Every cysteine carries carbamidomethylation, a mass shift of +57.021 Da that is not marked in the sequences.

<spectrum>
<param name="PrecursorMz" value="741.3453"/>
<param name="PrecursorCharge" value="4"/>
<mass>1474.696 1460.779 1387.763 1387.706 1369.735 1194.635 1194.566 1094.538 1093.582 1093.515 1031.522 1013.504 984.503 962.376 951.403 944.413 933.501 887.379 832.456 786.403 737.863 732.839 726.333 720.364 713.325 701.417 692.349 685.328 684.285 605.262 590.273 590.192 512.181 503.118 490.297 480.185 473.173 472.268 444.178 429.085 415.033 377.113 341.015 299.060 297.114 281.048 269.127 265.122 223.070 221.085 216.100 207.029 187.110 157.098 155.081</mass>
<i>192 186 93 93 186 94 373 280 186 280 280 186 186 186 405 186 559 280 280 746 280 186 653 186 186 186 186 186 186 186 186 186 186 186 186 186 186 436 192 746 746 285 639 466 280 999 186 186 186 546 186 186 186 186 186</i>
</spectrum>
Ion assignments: 187.11 [a2], 472.27 [y4], 701.42 [y6], 737.86 [y13²⁺], 786.40 [y14²⁺], 1013.50 [y9-H2O], 1031.52 [y9], 1387.71 [y12]
ID: DVKPEDTSCGSQSPSDLQSQDTKPDLK (0.60)

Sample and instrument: Sample from Sus scrofa domesticus. Sperm pellets extracted in urea/thiourea/CHAPS buffer, cleaned by 1D SDS-PAGE, in-gel trypsin digestion; nanoLC C18 180 min gradient on TripleTOF 5600, data-dependent acquisition for the spectral library and SWATH for quantification. Recorded for this sample: material: spermatozoa. Enzyme: trypsin. The peptides were measured on TripleTOF 5600.